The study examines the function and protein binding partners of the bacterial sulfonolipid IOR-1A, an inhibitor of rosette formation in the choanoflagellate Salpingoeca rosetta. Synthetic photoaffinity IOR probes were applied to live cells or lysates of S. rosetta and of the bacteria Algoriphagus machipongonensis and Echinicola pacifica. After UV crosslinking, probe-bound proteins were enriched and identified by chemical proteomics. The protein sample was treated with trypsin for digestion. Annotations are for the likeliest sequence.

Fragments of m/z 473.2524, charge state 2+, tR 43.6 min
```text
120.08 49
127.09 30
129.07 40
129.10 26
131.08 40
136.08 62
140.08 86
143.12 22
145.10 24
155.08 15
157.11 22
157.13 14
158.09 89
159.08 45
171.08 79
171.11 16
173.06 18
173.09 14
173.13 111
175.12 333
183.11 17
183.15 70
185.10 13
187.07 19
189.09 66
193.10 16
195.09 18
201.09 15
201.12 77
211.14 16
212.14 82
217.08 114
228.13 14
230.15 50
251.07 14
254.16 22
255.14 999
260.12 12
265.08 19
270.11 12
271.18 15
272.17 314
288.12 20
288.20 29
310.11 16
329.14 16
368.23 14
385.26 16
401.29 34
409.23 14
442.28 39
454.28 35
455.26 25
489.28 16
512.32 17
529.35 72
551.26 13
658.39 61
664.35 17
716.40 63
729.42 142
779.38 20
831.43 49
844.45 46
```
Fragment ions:
- y1 +R, 175.12
- y2 +L, 288.20
- y3 +L, 401.29
- y4 +Q, 529.35
- y5 +E, 658.39
- y6 +A, 729.42
- y7 +D, 844.45
- b2 +TD, 217.08
- b3 +A, 288.12
- y1-H2O, 157.11
- y1-NH3, 158.09
- y2-NH3, 271.18
- y4-NH3, 512.32
- b3-H2O, 270.11
- a2, 189.09
- a3, 260.12
- int(AEQ), 329.14
Call: TDAEQLLR
Match confidence: 0.99
Chemical formula: C39H68N12O15; Calculated monoisotopic mass: 944.4927 Da; Explained intensity: 28%; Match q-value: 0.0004; Species: Salpingoeca rosetta